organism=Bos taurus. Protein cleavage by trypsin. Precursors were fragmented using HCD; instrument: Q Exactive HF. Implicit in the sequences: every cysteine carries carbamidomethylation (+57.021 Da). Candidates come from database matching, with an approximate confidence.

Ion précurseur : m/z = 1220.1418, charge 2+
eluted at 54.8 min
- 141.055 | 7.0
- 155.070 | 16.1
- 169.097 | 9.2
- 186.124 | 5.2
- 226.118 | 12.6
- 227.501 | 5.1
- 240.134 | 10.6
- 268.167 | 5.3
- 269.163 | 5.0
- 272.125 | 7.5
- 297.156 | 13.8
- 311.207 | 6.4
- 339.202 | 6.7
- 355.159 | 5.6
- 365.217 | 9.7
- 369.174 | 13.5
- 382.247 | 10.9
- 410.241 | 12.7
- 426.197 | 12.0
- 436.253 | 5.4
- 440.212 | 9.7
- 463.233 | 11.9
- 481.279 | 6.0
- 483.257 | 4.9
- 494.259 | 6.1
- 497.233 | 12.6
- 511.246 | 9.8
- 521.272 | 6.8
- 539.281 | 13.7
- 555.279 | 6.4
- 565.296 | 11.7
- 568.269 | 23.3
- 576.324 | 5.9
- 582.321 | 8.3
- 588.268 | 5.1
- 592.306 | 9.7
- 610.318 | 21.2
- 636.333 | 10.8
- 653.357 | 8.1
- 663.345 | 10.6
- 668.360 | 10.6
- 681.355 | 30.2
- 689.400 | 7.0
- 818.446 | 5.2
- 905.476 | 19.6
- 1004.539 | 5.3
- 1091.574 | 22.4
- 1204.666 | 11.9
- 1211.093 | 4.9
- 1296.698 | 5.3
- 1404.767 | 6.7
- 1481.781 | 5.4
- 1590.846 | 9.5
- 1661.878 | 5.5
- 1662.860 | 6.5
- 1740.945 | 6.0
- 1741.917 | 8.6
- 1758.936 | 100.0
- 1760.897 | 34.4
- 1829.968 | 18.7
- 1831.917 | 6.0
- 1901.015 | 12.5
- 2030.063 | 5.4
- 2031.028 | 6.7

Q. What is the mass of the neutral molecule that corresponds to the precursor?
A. M = (m/z − 1.00728) × 2 = 2438.269 Da.

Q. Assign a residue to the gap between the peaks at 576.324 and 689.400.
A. The observed gap, 113.076, agrees with the residue mass of leucine or isoleucine (L/I), 113.084.

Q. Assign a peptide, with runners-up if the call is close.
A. LGPAAEAAPAGETVISVSELINAMK
Conf.: 0.99

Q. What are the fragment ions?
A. 169.10 (int. PA); 226.12 (int. GPA); 240.13 (int. PAA); 268.17 (b3); 272.13 (int. AAE); 297.16 (int. GPAA); 311.21 (a4); 339.20 (b4); 355.16 (int. PAGE); 369.17 (int. PAAE); 382.25 (a5); 410.24 (b5); 440.21 (int. PAAEA); 463.23 (y4); 521.27 (b6-H2O); 539.28 (b6); 555.28 (int. PAGETV); 576.32 (y5); 582.32 (a7); 592.31 (b7-H2O); 610.32 (b7); 663.35 (b8-H2O); 681.36 (b8); 689.40 (y6); 818.45 (y7); 905.48 (y8); 1004.54 (y9); 1091.57 (y10); 1204.67 (y11); 1404.77 (y13); 1590.85 (y15); 1661.88 (y16); 1740.95 (y17-H2O); 1741.92 (y17-NH3); 1758.94 (y17); 1829.97 (y18); 1901.02 (y19); 2030.06 (y20)

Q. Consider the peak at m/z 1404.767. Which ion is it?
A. m/z 1404.767 is due to y13, that is, the last 13 residues (TVISVSELINAMK), charge 1+.